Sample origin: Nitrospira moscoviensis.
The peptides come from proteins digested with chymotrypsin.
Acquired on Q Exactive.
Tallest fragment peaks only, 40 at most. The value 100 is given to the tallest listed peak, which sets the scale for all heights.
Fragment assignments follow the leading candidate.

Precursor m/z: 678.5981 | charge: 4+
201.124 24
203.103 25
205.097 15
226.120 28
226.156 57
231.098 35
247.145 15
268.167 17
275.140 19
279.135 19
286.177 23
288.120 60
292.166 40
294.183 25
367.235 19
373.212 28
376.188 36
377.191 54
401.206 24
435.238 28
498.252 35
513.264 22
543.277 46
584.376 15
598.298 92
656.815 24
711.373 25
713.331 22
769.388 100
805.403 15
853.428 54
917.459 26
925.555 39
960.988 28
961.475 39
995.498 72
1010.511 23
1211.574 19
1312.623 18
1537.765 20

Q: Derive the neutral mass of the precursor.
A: 2710.363 Da, i.e. (m/z − 1.00728) × 4.

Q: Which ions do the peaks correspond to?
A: y(3) (435.238), y(4) (598.298), y(5) (713.331), y(8) (995.498), y(8)++ (498.252), y(10) (1211.574), y(11) (1312.623), y(11)++ (656.815), y(13) (1537.765), y(13)++ (769.388), y(13)+++ (513.264), y(15)++ (853.428), y(17)++ (917.459), y(18)++ (960.988), y(19)++ (1010.511), b(2) (292.166), b(2)-NH3 (275.140), b(3)-NH3 (376.188), b(11)-H2O++ (543.277), internal TT (203.103), internal GAP (226.120), internal PK (226.156), internal TE (231.098), internal TEG (288.120), internal TEGI (401.206)

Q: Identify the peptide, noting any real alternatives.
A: YKTEGIVSGAPAPKTTDGPKDYPRY (confidence 0.99)

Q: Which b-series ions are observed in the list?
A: b2.

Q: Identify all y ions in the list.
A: y3, y4, y5, y8, y10, y11, y13, y15, y17, y18 and y19.